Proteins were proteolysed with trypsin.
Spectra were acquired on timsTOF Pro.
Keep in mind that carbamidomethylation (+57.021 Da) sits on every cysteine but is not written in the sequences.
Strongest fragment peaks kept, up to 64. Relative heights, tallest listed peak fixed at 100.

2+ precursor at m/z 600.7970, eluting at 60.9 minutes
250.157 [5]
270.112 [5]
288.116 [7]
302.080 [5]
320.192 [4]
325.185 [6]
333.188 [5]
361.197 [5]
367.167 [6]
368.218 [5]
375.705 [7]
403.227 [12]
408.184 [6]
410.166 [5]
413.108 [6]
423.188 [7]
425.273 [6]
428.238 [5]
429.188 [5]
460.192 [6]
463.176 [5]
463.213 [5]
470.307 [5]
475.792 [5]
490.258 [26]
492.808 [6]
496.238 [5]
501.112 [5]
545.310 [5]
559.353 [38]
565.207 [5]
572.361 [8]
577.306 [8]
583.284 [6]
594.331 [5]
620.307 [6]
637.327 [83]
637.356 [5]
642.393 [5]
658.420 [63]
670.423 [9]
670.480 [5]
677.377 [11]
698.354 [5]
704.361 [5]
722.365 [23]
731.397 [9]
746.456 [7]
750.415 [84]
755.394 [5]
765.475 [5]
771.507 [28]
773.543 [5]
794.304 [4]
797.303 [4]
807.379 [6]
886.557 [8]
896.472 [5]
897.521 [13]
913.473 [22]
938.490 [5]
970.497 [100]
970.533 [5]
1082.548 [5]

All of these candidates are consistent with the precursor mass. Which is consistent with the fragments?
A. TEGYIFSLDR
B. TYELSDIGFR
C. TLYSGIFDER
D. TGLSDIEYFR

TEGYIFSLDR, candidate A. The b and y ions that match come to 8 for A, 0 for B, 0 for C and 0 for D.

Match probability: 99%
Fragment ions: 270.112 is b3-H2O | 288.116 is b3 | 375.705 is y6++ | 403.227 is y3 | 463.213 is internal-EGYI | 490.258 is y4 | 620.307 is y5-NH3 | 637.327 is y5 | 750.415 is y6 | 913.473 is y7 | 970.497 is y8